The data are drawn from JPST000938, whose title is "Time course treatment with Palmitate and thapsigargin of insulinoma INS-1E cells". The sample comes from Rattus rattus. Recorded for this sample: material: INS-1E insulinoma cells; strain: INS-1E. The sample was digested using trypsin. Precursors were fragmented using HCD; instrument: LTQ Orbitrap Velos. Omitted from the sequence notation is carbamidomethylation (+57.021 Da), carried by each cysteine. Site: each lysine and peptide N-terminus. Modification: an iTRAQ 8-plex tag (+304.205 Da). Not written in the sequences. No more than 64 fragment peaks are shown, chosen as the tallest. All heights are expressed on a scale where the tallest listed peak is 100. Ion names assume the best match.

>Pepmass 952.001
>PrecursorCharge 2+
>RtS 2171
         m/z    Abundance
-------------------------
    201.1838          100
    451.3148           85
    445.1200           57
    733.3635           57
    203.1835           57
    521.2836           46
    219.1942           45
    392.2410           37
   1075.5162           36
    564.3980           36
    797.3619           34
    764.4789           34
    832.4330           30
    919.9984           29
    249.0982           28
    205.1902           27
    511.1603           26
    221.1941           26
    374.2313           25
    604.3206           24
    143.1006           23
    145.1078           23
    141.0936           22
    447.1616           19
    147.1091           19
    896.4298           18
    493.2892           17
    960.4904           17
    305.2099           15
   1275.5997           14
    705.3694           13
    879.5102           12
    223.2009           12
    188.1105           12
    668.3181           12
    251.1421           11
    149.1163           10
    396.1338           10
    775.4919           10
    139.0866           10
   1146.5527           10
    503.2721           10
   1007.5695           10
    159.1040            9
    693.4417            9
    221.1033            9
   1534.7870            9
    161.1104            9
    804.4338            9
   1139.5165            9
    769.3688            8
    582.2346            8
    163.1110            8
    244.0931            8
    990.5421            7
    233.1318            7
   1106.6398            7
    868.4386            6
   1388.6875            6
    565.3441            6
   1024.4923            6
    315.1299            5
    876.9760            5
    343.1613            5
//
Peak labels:
- 451.3148: y1
- 733.3635: b4-CH4SO
- 521.2836: b2
- 392.2410: b1
- 1075.5162: b7-CH4SO
- 564.3980: y2
- 797.3619: b4
- 764.4789: y4
- 832.4330: b5-CH4SO
- 919.9984: prec-CH4SO++
- 604.3206: b3-CH4SO
- 896.4298: b5
- 493.2892: a2
- 960.4904: b6-CH4SO
- 305.2099: whole tag
- 1275.5997: b9-CH4SO
- 879.5102: y5
- 668.3181: b3
- 1146.5527: b8-CH4SO
- 503.2721: b2-H2O
- 1007.5695: y6
- 693.4417: y3
- 1139.5165: b7
- 769.3688: a4
- 990.5421: y6-NH3
- 1106.6398: y7
- 868.4386: a5
- 1388.6875: b10-CH4SO
- 1024.4923: b6
- 315.1299: int QDA
- 343.1613: int VQD
Putative peptide: SEM(+15.99)EVQDAELK, 99%
Share of listed intensity explained: 49%; Backbone bonds with an ion: 10 of 10; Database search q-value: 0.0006; Residues the ladder does not order: none